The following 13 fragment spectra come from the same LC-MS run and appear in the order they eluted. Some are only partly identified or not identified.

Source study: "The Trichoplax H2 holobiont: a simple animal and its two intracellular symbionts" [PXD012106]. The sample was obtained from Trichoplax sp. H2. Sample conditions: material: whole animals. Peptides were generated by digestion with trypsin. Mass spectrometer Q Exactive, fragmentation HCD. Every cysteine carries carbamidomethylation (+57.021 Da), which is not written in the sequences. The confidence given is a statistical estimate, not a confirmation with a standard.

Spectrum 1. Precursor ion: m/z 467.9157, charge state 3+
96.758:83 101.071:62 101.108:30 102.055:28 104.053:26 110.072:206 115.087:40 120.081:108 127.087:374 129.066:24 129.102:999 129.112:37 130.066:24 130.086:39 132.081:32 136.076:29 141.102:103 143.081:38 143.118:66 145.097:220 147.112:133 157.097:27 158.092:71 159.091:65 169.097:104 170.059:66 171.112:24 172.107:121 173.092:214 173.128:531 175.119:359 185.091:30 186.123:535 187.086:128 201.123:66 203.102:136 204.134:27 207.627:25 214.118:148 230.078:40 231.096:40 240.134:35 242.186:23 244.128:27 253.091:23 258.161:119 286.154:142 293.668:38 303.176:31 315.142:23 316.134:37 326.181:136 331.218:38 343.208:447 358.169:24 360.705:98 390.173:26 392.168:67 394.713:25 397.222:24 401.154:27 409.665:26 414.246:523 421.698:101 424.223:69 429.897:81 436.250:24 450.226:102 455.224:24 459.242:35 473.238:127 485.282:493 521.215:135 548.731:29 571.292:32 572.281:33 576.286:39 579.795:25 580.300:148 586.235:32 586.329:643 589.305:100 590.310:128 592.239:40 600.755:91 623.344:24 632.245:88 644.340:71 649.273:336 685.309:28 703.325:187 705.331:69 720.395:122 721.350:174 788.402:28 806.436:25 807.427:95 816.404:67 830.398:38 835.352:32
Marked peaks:
  586.329 y6
  414.246 y4
  485.282 y5
  343.208 y3
  175.119 y1
  703.325 b7
  203.102 a2
  326.181 y3-NH3
  172.107 y3++
  450.226 b9-H2O++
  158.092 y1-NH3
  816.404 b8
  231.096 b2
  293.668 y6++
  129.112 immonium R
  240.134 internal AAP
  101.108 immonium K
  685.309 b7-H2O
  102.055 immonium E
  244.128 internal TAA
  207.627 y4++
  397.222 y4-NH3
  315.142 b6-NH3++
Candidates: {"TEKSEAGITAAPAR": 0.99}
Mods: none | Theoretical neutral mass: 1400.7260 Da | Intensity explained: 32% | Measured neutral mass: 1400.725 Da

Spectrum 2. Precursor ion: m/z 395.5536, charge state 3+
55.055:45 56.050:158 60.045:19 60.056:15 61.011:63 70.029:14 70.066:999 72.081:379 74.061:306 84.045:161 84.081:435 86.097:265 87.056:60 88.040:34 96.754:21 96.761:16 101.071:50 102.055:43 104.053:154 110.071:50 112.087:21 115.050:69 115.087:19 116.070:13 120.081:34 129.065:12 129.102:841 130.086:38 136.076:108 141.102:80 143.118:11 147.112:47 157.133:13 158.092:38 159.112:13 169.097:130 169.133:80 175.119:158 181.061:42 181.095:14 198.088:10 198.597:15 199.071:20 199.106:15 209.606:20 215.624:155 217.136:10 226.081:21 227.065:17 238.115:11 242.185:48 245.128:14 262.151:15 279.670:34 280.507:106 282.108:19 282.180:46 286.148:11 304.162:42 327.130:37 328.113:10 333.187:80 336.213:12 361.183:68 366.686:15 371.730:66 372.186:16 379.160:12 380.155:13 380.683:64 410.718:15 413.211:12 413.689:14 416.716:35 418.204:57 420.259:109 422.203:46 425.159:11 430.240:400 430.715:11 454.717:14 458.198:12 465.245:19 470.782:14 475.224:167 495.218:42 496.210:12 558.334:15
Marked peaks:
  129.102 y1-H2O
  84.081 immonium K-NH3
  430.240 b4
  72.081 immonium V
  74.061 y1++
  215.624 b4++
  104.053 immonium M
  147.112 y1
  130.086 y1-NH3
  120.081 immonium F
  279.670 b5++
  112.087 immonium R-NH3
  60.045 immonium S
  558.334 b5
  413.211 b4-NH3
Candidates: {"TTARKFVSM[Oxidation]K": 0.65}
Measured neutral mass: 1183.639 Da

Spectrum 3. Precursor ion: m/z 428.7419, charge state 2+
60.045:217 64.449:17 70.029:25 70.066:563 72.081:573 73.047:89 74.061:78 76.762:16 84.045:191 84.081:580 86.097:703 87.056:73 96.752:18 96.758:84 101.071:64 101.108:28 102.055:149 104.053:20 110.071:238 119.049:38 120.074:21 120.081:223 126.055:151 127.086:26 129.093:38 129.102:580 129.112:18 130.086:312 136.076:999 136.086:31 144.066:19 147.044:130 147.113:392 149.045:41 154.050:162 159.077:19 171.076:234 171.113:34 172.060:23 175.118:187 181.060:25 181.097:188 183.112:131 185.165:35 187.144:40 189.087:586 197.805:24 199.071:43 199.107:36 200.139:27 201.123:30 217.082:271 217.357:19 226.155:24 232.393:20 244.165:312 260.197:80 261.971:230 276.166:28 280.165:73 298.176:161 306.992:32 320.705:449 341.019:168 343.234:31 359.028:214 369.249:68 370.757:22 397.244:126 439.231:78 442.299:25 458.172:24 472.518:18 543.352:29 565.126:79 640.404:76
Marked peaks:
  189.087 a2
  129.102 y1-H2O
  84.081 immonium K-NH3
  72.081 immonium V
  70.066 immonium P
  320.705 y6++
  147.113 y1
  130.086 y1-NH3
  244.165 y2
  217.082 b2
  60.045 a1
  84.045 immonium E-H2O
  298.176 internal PTV
  102.055 immonium E
  397.244 internal PTVV
  74.061 immonium T
  640.404 y6
  280.165 internal PTV-H2O
  199.071 b2-H2O
  343.234 y3
  543.352 y5
  101.108 immonium K
  442.299 y4
  226.155 y2-H2O
Candidates: {"SEPTVVPK": 0.99}
Mods: none | Theoretical neutral mass: 855.4702 Da | Intensity explained: 52% | Measured neutral mass: 855.469 Da

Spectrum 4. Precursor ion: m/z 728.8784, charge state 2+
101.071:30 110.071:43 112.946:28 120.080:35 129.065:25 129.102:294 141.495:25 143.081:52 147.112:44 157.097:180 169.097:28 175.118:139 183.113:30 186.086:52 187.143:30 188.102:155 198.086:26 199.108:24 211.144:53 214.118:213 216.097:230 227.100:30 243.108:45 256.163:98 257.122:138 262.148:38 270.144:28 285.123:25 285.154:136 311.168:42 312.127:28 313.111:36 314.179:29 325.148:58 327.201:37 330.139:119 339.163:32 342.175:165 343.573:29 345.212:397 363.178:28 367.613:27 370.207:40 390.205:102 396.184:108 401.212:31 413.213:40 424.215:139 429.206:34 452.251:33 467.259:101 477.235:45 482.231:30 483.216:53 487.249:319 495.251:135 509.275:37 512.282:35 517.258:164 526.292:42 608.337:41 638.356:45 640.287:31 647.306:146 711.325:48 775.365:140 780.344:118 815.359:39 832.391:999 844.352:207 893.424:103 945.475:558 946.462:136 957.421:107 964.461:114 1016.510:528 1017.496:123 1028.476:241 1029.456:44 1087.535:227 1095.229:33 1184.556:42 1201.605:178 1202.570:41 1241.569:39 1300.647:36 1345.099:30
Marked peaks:
  832.391 y7
  945.475 y8
  1016.510 y9
  129.102 a2
  1087.535 y10
  214.118 internal VN
  157.097 b2
  1201.605 y11
  647.306 y5
  775.365 y6
  175.118 y1
  424.215 b5-NH3
  257.122 internal QQ
  285.154 internal VNA
  495.251 b6-NH3
  390.205 y3
  256.163 b3
  143.081 internal AA
  186.086 internal NA
  1184.556 y11-NH3
  608.337 b7-NH3
  370.207 b4
  815.359 y7-NH3
  262.148 y2
  1300.647 y12
  512.282 b6
  101.071 immonium Q
Candidates: {"GVVNAALGQEQQSR": 0.99}
Mods: none | Theoretical neutral mass: 1455.7430 Da | Intensity explained: 52% | Measured neutral mass: 1455.742 Da
Likely also present: NTGGVALGM[Oxidation]YNTDK/2 at m/z 728.84, with y1 147.112, b2 216.097, b4 330.139, b5 429.206, y5 640.287, y7 844.352, y12 1241.569

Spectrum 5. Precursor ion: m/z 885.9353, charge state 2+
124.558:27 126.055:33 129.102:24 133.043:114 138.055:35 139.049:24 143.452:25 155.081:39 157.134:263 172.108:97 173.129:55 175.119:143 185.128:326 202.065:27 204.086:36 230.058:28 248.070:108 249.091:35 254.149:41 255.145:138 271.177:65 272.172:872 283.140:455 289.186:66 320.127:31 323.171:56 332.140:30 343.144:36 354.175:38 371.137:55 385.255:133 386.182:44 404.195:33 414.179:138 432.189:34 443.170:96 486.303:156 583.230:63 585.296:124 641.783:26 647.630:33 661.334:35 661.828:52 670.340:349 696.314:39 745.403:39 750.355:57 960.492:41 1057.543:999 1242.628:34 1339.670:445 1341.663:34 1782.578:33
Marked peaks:
  1057.543 y9
  272.172 y2
  283.140 internal PGQ
  1339.670 y12
  670.340 y12++
  185.128 b2
  157.134 a2
  486.303 y4
  175.119 y1
  255.145 y2-NH3
  414.179 b4-H2O
  385.255 y3
  133.043 immonium C(cam)
  248.070 internal SC
  443.170 internal CPGQ
  750.355 y13++
  661.828 y12-NH3++
  254.149 b3-H2O
  960.492 y8
  745.403 y6
  155.081 internal PG
  696.314 b7-H2O
  661.334 y12-H2O++
  1242.628 y11
  432.189 b4
  404.195 a4
  230.058 internal SC-H2O
Candidates: {"ALSCPGQPTNCVTIPR": 0.99}
Mods: only the fixed ones | Theoretical neutral mass: 1769.8553 Da | Intensity explained: 82% | Measured neutral mass: 1769.856 Da

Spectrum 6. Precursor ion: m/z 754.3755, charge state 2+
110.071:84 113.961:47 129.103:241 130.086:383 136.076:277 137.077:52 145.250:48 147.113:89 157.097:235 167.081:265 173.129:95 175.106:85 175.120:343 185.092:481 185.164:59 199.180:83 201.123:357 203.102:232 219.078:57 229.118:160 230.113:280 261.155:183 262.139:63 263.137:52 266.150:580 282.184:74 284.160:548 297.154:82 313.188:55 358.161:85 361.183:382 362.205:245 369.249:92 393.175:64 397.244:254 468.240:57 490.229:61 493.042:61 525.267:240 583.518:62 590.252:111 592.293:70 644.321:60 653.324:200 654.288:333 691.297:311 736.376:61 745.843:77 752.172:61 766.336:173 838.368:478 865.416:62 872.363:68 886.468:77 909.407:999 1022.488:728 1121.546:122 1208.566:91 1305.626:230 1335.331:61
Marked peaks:
  909.407 y8
  1022.488 y9
  266.150 internal PSV-H2O
  284.160 internal PSV
  185.092 b2-H2O
  838.368 y7
  361.183 y3
  175.120 y1
  691.297 y6
  397.244 internal PSVI
  203.102 b2
  653.324 y12++
  590.252 y5
  175.106 a2
  644.321 y12-H2O++
  468.240 b5-H2O
Candidates: {"TTPSVIAFTNDGER": 0.99}
Mods: none | Theoretical neutral mass: 1506.7314 Da | Intensity explained: 51% | Measured neutral mass: 1506.736 Da

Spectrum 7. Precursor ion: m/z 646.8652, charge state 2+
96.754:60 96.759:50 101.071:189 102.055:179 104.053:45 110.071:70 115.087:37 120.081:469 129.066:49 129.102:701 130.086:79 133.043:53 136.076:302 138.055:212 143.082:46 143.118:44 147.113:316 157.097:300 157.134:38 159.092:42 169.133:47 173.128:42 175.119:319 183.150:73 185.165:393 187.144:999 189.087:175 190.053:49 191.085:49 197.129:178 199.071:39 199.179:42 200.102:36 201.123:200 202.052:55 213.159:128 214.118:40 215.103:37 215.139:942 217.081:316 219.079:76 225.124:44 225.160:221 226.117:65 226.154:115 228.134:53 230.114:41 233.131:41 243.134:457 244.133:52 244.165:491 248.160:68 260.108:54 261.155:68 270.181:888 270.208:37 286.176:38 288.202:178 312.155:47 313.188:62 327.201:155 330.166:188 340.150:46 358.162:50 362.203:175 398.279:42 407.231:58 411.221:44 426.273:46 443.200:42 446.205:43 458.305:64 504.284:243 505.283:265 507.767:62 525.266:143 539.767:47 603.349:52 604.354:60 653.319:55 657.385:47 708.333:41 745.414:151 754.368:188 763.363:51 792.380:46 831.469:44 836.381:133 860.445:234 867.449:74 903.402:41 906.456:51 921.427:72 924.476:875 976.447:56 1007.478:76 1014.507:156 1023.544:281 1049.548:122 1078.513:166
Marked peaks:
  270.181 b3
  924.476 y8
  129.102 a2
  147.113 y1
  136.076 immonium Y
  157.097 b2
  1023.544 y9
  101.071 immonium Q
  754.368 y6
  362.203 y3
  525.266 y4
  130.086 y1-NH3
  867.449 y7
  261.155 y2
  653.319 y5
  426.273 b5
Candidates: {"GVIVGLTQYTNK": 0.99}
Mods: none | Theoretical neutral mass: 1291.7136 Da | Intensity explained: 31% | Measured neutral mass: 1291.716 Da

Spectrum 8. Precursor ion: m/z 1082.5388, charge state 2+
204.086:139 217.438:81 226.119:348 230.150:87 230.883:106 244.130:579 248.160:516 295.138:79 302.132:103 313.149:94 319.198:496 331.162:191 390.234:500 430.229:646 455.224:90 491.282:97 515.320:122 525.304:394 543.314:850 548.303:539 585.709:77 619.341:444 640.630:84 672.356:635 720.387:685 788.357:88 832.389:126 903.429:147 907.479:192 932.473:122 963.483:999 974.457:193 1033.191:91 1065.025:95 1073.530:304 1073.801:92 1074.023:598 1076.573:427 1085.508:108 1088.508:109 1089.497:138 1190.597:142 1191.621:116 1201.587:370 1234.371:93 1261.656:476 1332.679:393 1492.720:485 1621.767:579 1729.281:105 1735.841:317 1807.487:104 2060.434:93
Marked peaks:
  963.483 y10
  543.314 b5
  720.387 y8
  430.229 b4
  672.356 b6
  1074.023 p-NH3++
  244.130 internal DK
  1621.767 y16
  548.303 y6
  248.160 y2
  390.234 y4
  319.198 y3
  1492.720 y15
  1261.656 y13
  619.341 y7
  1076.573 y11
  525.304 b5-H2O
  1332.679 y14
  1201.587 b11
  1073.530 p-H2O++
  974.457 b9
  331.162 internal SDK
  903.429 b8
  832.389 b7
  515.320 a5
  1088.508 b10
  302.132 b3
  491.282 y5
  313.149 internal SDK-H2O
  230.150 y2-H2O
Candidates: {"VSDKIECAANLGWTAGTAATK": 0.99}
Mods: only the fixed ones | Theoretical neutral mass: 2163.0630 Da | Intensity explained: 81% | Measured neutral mass: 2163.063 Da

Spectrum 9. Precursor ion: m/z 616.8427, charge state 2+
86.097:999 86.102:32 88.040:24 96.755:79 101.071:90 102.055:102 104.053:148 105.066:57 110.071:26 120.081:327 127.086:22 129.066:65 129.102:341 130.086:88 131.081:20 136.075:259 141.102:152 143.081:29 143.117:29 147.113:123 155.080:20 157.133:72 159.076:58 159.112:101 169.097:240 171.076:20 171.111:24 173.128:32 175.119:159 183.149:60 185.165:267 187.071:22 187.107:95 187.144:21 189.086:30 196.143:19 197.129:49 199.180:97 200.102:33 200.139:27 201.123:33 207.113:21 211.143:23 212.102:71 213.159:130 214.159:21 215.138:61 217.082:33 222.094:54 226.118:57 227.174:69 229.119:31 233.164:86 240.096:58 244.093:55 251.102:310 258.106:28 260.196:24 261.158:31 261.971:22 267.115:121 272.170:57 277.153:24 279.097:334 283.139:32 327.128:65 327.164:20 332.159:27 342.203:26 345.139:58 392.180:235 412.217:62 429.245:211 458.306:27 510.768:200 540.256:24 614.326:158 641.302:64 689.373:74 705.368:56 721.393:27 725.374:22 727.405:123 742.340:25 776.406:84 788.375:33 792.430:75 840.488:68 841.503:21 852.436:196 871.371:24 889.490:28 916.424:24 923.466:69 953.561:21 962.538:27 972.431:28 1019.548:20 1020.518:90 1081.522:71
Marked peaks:
  86.097 immonium L/I
  185.165 a2
  136.075 immonium Y
  510.768 y9++
  852.436 y7
  175.119 y1
  213.159 b2
  1020.518 y9
  689.373 y6
  923.466 y8
  332.159 internal PAY
  458.306 y4
Candidates: {"LVPAYACAVLR": 0.98}
Mods: only the fixed ones | Theoretical neutral mass: 1231.6747 Da | Intensity explained: 29% | Measured neutral mass: 1231.671 Da

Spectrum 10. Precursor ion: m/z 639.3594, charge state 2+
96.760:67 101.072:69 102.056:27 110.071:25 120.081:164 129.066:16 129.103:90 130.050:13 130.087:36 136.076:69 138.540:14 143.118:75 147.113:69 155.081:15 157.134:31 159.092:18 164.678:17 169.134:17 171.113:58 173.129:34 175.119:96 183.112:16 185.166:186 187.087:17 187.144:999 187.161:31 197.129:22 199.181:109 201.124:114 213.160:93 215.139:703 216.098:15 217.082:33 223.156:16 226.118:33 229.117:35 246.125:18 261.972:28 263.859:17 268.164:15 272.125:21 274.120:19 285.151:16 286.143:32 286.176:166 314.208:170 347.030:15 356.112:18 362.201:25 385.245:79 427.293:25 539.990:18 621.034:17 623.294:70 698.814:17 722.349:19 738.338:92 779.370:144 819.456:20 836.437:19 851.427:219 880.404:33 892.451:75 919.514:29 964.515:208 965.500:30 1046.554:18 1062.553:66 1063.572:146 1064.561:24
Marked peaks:
  187.144 a2
  215.139 b2
  851.427 y7
  964.515 y8
  185.166 internal LV-CO
  314.208 b3
  120.081 immonium F
  1063.572 y9
  201.124 internal LD-CO
  213.160 internal LV
  738.338 y6
  129.103 y1-H2O
  147.113 y1
  130.087 y1-NH3
  229.117 internal LD
  427.293 b4
  362.201 y3
  197.129 b2-H2O
  1046.554 y9-NH3
  216.098 internal NT
Candidates: {"TLVLLDNFNTK": 0.99}
Mods: none | Theoretical neutral mass: 1276.7027 Da | Intensity explained: 64% | Measured neutral mass: 1276.704 Da

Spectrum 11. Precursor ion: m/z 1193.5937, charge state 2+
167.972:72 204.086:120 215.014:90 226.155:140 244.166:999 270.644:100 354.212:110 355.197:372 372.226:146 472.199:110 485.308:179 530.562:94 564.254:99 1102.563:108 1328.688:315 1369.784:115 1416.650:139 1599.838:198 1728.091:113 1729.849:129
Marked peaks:
  244.166 y2
  355.197 y3-NH3
  1599.838 y14
  485.308 y4
  372.226 y3
  226.155 y2-H2O
  1416.650 b13
  354.212 y3-H2O
Candidates: {"IDNESVESGKLEDDWALLQPK": 0.90}
Mods: none | Theoretical neutral mass: 2385.1700 Da | Intensity explained: 61% | Measured neutral mass: 2385.173 Da

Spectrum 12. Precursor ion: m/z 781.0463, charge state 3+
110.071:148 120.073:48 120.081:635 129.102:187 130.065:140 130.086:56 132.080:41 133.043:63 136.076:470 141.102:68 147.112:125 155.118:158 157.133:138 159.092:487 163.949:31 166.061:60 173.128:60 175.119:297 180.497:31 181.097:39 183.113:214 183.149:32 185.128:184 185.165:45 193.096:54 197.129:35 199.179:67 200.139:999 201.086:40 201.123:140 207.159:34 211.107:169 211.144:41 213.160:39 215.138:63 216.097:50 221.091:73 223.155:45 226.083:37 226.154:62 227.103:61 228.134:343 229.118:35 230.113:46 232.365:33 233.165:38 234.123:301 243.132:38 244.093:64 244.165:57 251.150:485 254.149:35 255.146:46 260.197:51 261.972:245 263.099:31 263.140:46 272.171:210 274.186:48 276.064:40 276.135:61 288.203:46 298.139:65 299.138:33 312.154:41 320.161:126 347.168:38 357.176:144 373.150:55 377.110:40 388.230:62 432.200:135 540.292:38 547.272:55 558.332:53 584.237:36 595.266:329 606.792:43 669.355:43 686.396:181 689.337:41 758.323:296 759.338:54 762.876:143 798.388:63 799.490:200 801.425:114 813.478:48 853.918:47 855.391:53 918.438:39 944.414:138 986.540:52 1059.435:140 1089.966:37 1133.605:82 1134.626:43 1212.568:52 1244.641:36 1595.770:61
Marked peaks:
  200.139 a2
  120.081 immonium F
  228.134 b2
  175.119 y1
  686.396 y6
  211.107 b2-NH3
  357.176 b3
  762.876 y13++
  801.425 y7
  1133.605 y10
  798.388 y14++
  388.230 y3
  1595.770 y14
  558.332 y5
  986.540 y9
  274.186 y2
  853.918 y15-NH3++
  669.355 y6-NH3
  689.337 y12++
  347.168 internal FQA
  1244.641 y11-H2O
Candidates: {"NLENFQAFDEFGKDQGINVR": 0.99}
Mods: none | Theoretical neutral mass: 2340.1135 Da | Intensity explained: 32% | Measured neutral mass: 2340.117 Da

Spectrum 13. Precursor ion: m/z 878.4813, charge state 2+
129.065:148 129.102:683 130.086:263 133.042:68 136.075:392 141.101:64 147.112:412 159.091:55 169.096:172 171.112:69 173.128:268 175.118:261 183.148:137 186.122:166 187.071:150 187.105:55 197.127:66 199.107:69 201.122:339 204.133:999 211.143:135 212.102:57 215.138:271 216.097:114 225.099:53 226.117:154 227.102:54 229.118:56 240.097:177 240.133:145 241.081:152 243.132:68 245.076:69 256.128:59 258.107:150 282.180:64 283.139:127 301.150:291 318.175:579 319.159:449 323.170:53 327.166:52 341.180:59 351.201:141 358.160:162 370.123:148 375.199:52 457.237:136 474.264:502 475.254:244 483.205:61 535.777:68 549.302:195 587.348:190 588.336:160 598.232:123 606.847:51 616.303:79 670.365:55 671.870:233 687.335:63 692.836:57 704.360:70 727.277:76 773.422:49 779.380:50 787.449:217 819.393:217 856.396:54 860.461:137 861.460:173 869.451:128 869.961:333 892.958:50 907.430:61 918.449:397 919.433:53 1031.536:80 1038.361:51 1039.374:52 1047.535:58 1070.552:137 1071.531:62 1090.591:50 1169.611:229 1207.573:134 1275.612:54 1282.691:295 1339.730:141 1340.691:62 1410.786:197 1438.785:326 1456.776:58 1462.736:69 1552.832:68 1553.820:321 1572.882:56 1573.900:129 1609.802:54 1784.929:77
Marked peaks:
  204.133 y2
  129.102 y1-H2O
  318.175 y3
  474.264 y5
  147.112 y1
  201.122 b2
  869.961 p-NH3++
  1438.785 b13
  1282.691 b11
  301.150 y3-NH3
  173.128 a2
  130.086 y1-NH3
  1169.611 b10
  1410.786 a13
  587.348 y6
  186.122 y2-H2O
  358.160 internal DEL
  1339.730 b12
  1070.552 b9
  457.237 y5-NH3
  1552.832 b14
  535.777 b9++
  282.180 b3-H2O
  1456.776 y13
  670.365 b12++
  187.105 y2-NH3
  606.847 y11++
Candidates: {"SLVDELRQEVIGVNGK": 0.99}
Mods: none | Theoretical neutral mass: 1754.9527 Da | Intensity explained: 45% | Measured neutral mass: 1754.948 Da